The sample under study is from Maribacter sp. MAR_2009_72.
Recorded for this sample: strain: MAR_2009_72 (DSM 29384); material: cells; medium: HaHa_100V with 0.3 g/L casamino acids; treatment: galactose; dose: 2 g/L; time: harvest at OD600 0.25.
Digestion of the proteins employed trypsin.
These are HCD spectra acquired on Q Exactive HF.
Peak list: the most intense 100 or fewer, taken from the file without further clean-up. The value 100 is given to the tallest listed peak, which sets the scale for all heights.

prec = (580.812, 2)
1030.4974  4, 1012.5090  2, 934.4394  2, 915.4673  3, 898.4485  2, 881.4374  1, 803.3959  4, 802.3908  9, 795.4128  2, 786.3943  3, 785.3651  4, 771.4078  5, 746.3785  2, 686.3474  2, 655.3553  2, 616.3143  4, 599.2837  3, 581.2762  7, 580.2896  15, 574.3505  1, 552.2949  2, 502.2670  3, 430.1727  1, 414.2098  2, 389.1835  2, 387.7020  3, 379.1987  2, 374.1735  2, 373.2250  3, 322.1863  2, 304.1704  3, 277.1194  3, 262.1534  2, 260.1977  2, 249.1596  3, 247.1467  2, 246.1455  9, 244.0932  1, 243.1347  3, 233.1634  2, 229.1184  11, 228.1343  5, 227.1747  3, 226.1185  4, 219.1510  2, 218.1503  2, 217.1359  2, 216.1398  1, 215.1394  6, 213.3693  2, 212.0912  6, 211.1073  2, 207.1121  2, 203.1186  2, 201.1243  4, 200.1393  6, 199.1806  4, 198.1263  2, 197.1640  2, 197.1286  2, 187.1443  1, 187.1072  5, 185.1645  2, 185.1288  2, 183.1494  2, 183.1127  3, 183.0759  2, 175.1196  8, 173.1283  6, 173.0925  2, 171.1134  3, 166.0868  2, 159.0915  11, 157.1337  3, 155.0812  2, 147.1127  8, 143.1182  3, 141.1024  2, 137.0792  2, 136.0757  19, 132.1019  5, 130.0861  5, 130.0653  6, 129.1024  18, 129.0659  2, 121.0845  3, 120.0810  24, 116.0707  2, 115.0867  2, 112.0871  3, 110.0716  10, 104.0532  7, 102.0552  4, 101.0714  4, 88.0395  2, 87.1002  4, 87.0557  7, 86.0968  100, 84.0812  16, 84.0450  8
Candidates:
- KMLENWLNL, 99%
Modifications: none
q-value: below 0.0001
Stretches of unproven order: K1-L3
Assigned peaks: Imm-E-18 at 84.0450; Imm-K-17 at 84.0812; Imm-L/I at 86.0968; Imm-N at 87.0557; Imm-L/I isotope at 87.1002; Imm-E at 102.0552; Imm-M at 104.0532; y1 at 132.1019; Imm-W at 159.0915; y2-18 at 228.1343; y2-17 at 229.1184; y2 at 246.1455; y2 isotope at 247.1467; b3 at 373.2250; internal MLE at 374.1735; internal NWL at 414.2098; internal ENW at 430.1727; b4 at 502.2670; b5-17 at 599.2837; b5 at 616.3143; b6-17 at 785.3651; b6 at 802.3908; b6 isotope at 803.3959; b7-17 at 898.4485; b7 at 915.4673; b8-17 at 1012.5090